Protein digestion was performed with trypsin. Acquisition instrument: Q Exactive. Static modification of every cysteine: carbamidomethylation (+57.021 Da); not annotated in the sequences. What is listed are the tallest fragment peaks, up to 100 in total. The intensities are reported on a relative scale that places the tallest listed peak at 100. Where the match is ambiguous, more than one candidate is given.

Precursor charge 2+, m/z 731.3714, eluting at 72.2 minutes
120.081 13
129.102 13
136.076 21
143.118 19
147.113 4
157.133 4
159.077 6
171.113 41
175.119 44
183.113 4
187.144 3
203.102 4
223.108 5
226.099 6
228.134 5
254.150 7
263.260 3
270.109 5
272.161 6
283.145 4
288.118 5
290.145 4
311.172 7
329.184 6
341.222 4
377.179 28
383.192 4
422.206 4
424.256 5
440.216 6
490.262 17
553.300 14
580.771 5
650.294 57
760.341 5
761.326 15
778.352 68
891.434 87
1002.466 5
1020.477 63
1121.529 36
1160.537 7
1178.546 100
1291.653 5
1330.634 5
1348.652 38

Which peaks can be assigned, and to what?
y1 +R (175.119); y2 +D (290.145); y3 +S (377.179); y4 +L (490.262); y5 +C (650.294); y6 +Q (778.352); y7 +L (891.434); y8 +E (1020.477); y9 +T (1121.529); y10 +G (1178.546); y12 +GL (1348.652); b2 +IG (171.113); b4 +LG (341.222); y6-H2O (760.341); y6-NH3 (761.326); y8-H2O (1002.466); y10-H2O (1160.537); y10-H2O 2+ (580.771); y12-H2O (1330.634); b5-H2O (424.256); b6-H2O (553.300); a2 (143.118); int GT (159.077); int GLG (228.134); int LGT-H2O (254.150); int GTE-H2O (270.109); int LGT (272.161); int GTE (288.118); int GLGT (329.184)

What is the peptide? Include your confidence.
IGLGTELQCLSDR
Chance of being right: 99%